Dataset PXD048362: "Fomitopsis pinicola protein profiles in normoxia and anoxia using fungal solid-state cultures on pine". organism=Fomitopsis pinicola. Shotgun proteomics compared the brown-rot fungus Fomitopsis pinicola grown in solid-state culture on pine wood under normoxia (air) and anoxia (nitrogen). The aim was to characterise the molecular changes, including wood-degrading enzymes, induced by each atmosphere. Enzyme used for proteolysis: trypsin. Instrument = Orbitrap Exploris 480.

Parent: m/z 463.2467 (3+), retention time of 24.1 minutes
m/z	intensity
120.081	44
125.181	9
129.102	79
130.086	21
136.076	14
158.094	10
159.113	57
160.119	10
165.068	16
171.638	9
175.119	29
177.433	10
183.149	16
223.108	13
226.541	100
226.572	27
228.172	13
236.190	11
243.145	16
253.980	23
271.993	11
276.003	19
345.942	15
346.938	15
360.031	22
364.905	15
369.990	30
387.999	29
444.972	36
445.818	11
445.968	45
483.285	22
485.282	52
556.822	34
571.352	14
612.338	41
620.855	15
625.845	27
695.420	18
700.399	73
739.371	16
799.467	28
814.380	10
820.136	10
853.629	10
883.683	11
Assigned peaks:
175.119,y1+
485.282,y4+
243.145,y4++
695.420,y6+
483.285,y8++
556.822,y9++
620.855,y10++
158.094,y1-NH3+
612.338,y10-NH3++
120.081,Imm-F
Likeliest peptide: M(ox)QFNRPIPVNR
Confidence: high
Modified residues: oxidation on M1 | Elemental formula: C60H98N20O16S | Matched intensity: 24% | Bond coverage: 6 of 10 | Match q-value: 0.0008 | Measured neutral mass: 1386.718 Da | Order taken from the database: N4-R5, P6-I7, P8-N10